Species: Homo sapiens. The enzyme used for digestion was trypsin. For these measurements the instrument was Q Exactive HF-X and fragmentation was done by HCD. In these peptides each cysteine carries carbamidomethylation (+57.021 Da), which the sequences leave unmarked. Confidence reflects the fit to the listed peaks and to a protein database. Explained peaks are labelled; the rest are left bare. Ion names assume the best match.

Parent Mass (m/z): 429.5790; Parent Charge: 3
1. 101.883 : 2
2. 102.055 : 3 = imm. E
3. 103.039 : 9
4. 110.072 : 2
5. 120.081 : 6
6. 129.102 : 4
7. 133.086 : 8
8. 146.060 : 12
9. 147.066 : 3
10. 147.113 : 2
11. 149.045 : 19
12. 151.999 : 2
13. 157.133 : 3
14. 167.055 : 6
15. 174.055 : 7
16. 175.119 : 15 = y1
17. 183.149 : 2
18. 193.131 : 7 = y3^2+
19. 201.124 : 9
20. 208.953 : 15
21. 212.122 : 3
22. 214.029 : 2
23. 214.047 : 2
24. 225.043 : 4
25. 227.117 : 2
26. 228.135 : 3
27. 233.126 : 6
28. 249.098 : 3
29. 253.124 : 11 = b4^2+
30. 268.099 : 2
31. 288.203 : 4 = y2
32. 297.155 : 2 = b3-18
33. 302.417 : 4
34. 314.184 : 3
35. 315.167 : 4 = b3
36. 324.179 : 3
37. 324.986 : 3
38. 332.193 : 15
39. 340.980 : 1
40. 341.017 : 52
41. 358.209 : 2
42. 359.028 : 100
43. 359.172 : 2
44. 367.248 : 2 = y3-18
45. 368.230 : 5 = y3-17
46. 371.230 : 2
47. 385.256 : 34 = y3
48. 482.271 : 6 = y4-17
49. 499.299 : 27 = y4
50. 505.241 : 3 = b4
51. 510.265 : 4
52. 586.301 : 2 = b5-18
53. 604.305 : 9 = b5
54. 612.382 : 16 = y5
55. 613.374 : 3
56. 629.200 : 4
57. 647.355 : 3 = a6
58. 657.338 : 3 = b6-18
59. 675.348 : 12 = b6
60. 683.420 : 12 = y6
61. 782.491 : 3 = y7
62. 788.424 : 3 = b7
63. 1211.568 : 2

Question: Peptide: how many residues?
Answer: The peptide has 11 residues.

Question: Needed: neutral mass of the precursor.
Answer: 1285.715 Da, calculated as (m/z − 1.00728) × 3.

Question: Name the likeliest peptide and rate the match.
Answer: KGEW(+3.99)VALNPLR
Confidence: 90%

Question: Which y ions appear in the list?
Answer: y1, y2, y3, y4, y5, y6 and y7.

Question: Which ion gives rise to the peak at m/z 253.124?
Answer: At m/z 253.124: b4^2+, corresponding to the first 4 residues (KGEW), charge 2+.

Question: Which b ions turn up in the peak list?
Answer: b3, b4, b5, b6 and b7.